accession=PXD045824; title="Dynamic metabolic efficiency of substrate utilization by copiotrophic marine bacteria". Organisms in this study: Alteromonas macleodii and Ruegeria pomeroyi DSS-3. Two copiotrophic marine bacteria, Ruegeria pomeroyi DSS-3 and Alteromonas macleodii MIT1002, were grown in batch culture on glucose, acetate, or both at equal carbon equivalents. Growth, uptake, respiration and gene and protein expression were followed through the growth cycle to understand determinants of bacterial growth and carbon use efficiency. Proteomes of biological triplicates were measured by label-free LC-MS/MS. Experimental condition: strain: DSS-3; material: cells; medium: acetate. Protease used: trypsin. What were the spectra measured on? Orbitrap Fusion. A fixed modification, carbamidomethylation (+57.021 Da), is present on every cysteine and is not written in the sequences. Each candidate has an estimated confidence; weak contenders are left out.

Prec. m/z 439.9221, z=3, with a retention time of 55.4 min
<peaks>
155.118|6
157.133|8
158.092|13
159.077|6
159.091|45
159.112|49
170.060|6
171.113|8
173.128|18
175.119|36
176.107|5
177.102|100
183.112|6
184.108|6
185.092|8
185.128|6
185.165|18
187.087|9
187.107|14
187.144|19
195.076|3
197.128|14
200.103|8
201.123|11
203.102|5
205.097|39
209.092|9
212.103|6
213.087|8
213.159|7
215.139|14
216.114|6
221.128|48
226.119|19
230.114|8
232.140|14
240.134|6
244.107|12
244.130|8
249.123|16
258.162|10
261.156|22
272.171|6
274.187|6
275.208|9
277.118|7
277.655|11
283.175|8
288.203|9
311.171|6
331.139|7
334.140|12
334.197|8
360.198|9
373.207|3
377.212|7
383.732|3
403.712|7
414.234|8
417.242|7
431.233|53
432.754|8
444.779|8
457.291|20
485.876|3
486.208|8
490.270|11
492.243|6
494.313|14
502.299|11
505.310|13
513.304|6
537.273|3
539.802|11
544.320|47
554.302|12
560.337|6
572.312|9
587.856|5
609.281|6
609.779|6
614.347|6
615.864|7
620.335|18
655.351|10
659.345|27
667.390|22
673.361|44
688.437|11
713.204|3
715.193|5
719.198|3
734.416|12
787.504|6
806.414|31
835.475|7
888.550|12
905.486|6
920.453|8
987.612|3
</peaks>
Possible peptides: {"SGWVTVKDAVKK": "probable, 90%"}
PTMs: none | Chemical formula: C60H100N16O17 | Monoisotopic mass: 1316.7452 Da | Precursor mass error: -0.6 ppm | Explained intensity: 10% | Bond coverage: 7 of 11 | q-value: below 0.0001 | From protein: Large ribosomal subunit protein uL3 (rplC, Q5LLU6) | Protein positions: 199-210 | Protein's organism: Ruegeria pomeroyi | Neutral mass: 1316.744 Da
Fragment ions:
ion	m/z
y2	275.208
y5	560.337
y6	688.437
y7	787.504
y8	888.550
y8++	444.779
y9	987.612
y9++	494.313
y11++	615.864
b3	331.139
W immonium	159.091
Looks chimeric with: GFEIAQGR, charge 2, m/z 439.23; its peaks: y1 175.119, b2 205.097, y2 232.140, b3 334.140, y3 360.198, y4 431.233, y5 544.320, y6 673.361